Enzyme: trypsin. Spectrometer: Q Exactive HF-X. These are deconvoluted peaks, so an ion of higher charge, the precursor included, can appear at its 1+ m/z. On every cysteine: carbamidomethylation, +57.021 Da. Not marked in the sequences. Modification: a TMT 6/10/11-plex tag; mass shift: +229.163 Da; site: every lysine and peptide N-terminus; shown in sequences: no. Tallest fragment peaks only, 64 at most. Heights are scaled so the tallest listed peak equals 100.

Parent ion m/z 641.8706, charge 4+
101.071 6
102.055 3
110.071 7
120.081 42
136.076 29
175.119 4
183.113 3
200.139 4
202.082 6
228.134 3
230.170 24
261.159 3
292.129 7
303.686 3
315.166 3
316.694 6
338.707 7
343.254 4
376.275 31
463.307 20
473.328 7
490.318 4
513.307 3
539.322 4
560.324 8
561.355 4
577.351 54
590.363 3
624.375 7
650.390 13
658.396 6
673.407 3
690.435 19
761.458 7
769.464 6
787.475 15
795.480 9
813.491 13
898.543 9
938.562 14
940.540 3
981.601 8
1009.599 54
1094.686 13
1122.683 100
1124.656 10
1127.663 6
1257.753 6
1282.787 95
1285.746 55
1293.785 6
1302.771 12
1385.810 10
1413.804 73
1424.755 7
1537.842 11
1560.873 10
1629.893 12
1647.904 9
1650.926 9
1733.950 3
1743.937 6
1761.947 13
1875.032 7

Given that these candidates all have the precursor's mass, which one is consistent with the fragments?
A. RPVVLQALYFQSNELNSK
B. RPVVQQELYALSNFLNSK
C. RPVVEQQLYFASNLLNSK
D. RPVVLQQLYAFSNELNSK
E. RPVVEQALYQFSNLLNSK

Answer: E, RPVVEQALYQFSNLLNSK. The b and y ions that match come to 5 for A, 7 for B, 10 for C, 5 for D and 13 for E.

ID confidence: secure, 99%
Assignments: Imm-Q = 101.071; Imm-E = 102.055; Imm-F = 120.081; Imm-Y = 136.076; int. NL-CO = 200.139; int. SN = 202.082; int. NL = 228.134; intact tag = 230.170; int. YQ = 292.129; int. SNL = 315.166; y1 = 376.275; y2 = 463.307; y3-NH3 = 560.324; y3 = 577.351; y4-NH3 = 673.407; y4 = 690.435; b6 = 938.562; a7 = 981.601; b7 = 1009.599; a8 = 1094.686; b8 = 1122.683; a9 = 1257.753; b9 = 1285.746; a10 = 1385.810; b10 = 1413.804; b11 = 1560.873; b12-H2O = 1629.893; b12 = 1647.904; a13 = 1733.950; b13-H2O = 1743.937; b13 = 1761.947; b14 = 1875.032